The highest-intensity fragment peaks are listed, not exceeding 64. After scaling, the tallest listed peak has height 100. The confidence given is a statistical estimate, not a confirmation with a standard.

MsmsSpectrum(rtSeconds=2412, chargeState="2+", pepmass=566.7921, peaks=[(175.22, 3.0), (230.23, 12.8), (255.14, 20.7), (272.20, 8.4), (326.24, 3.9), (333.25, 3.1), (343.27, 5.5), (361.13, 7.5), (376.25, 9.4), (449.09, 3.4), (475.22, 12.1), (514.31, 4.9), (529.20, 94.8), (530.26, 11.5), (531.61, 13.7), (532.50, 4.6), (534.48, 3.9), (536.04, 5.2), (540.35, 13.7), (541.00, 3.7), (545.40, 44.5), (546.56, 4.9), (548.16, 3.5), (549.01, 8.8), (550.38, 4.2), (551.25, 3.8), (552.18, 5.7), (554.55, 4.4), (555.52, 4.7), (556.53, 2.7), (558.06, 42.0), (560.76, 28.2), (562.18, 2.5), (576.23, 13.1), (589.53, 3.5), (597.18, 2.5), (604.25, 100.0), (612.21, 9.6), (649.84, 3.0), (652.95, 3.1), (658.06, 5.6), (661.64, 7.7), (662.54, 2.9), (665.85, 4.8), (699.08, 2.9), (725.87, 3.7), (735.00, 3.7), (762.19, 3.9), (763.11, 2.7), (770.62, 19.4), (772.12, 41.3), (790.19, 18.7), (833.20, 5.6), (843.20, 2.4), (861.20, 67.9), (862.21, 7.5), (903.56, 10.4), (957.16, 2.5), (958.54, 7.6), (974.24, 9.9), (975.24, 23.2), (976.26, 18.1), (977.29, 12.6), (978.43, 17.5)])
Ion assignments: y_2 = 272.20, y_3 = 343.27, y_4 = 529.20, y_6 = 772.12, b_1 = 361.13, b_2 = 475.22, b_3 = 604.25, b_4 = 790.19, b_5 = 861.20, b_6 = 958.54, y_2-NH3 = 255.14, b_5-H2O = 843.20, a_3 = 576.23, p-H2O²⁺ = 558.06, y_4 isotope = 530.26, b_5 isotope = 862.21
Proposed peptide: (tmt)-MNEWAPR 0.99
PTMs: a TMT 6/10/11-plex tag on the N-terminus | Elemental formula: C47[13C]4H78N13[15N]O13S | Calculated monoisotopic mass: 1131.5698 Da | Share of listed intensity explained: 55% | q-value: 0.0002 | Source protein: PRKR-interacting protein 1 (Prkrip1, Q9CWV6) | Protein's organism: Mus musculus | Neutral mass: 1131.570 Da | Order not shown by the fragments: none

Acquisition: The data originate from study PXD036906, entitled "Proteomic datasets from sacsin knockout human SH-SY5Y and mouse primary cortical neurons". organism=Mus musculus. Digestion: trypsin. Peptide fragmentation: CID. Low-resolution MS/MS; allow 0.5 m/z on fragment masses.